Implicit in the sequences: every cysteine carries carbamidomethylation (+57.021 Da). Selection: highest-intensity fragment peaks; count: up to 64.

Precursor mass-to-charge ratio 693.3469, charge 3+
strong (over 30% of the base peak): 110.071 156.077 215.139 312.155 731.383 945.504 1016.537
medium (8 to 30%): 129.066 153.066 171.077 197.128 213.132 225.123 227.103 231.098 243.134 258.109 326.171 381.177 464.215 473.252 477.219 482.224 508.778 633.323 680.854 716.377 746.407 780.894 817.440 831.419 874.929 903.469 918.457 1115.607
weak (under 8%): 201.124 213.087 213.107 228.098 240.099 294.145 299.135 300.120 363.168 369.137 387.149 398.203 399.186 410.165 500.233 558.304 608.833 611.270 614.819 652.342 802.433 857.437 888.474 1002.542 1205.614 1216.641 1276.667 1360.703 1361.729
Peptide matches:
#1 ELSSTEAGSTVAGAALRPSHH, high, 99%
Chemical formula: C86H140N28O32
Calculated mass: 2077.0188 Da
Cleavages seen: 17 of 20
Protein match: FK506-binding protein 15 (FKBP15, Q5T1M5)
Protein positions: 1137-1157
Precursor neutral mass: 2077.019 Da
Cleavage: one end was not made by the enzyme
Order not shown by the fragments: E1-L2, P18-H20
Annotated peaks: a2 at 215.139; y1 at 156.077; y10 at 1016.537; y9 at 945.504; b3-H2O at 312.155; imm(H) at 110.071; y15(2+) at 716.377; b2 at 243.134; y4 at 477.219; y14(2+) at 680.854; y7 at 817.440; b2-H2O at 225.123; y19(2+) at 918.457; y11 at 1115.607; y16(2+) at 780.894; y5 at 633.323; y10(2+) at 508.778; int TE at 231.098; int AG at 129.066; int EAG at 258.109; y6 at 746.407; y18(2+) at 874.929; y9(2+) at 473.252; y17(2+) at 831.419; y13(2+) at 652.342; y8 at 888.474; int LS at 201.124; y14 at 1360.703; y12(2+) at 608.833; int EAG-H2O at 240.099; int TE-H2O at 213.087; y12 at 1216.641; b5-H2O at 500.233; y11(2+) at 558.304; b4-H2O at 399.186

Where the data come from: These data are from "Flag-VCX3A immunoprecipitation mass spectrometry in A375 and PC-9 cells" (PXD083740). Source organism: Homo sapiens. Sample details: material: nuclear extract; genotype: doxycycline-inducible 3xFlag-VCX3A; extract: anti-Flag immunoprecipitate. Digestion of the proteins employed trypsin. Acquisition: HCD on Q Exactive HF.